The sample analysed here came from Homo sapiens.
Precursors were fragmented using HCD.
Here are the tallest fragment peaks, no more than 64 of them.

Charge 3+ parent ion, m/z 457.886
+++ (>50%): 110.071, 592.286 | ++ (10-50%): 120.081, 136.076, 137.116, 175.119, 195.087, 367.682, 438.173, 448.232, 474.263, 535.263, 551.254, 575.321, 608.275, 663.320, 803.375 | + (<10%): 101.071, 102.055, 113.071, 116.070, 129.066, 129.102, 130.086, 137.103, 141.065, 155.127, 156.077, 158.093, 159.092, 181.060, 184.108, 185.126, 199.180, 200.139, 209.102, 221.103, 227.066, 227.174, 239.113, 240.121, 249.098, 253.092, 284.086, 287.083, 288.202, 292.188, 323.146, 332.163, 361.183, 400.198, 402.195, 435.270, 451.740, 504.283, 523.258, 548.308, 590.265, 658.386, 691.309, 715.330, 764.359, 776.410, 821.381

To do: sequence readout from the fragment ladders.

The 3+ precursor ion, m/z 457.886, has neutral mass 1370.636 Da.

y series | from C-terminus | start H2O + H+ (19.018):
y1 175.119: +156.101 = R
y2 288.202: +113.083 = L/I
y3 448.232: +160.030 = C(+57.02)
y4 535.263: +87.031 = S
y5 592.286: +57.023 = G
y6 663.320: +71.034 = A
y7 764.359: +101.039 = T
y8 821.381: +57.022 = G
Subtracting the last y ion from MH+: 550.26 = a gap, not read here

b ions, from the N-terminus, starting at a proton (1.007):
b2 195.087: +194.080 = a gap that fits G + H (order open)
b3 323.146: +128.059 = Q
b4 438.173: +115.027 = D
b5 551.254: +113.081 = L/I
b6 608.275: +57.021 = G

From these steps alone: [gap 194.080]QDLGTAGSC(cam)LR. Each L may be isoleucine.

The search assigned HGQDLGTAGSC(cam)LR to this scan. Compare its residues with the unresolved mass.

194.080 Da is HG, whose residues add up to 194.080.
Calculated mass 1370.636 Da; observed 1370.636 Da.

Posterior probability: 99%
Annotated peaks: Imm-Q 101.071, Imm-H 110.071, internal AG 129.066, y1-17 158.093, y1 175.119, b2 195.087, y2 288.202, b3 323.146, y6^2 332.163, y8-18^2 402.195, b4 438.173, y3 448.232, a5 523.258, y4 535.263, b5 551.254, b6-18 590.265, y5 592.286, b6 608.275, y6 663.320, b7-18 691.309, y7 764.359, y8-18 803.375, y8 821.381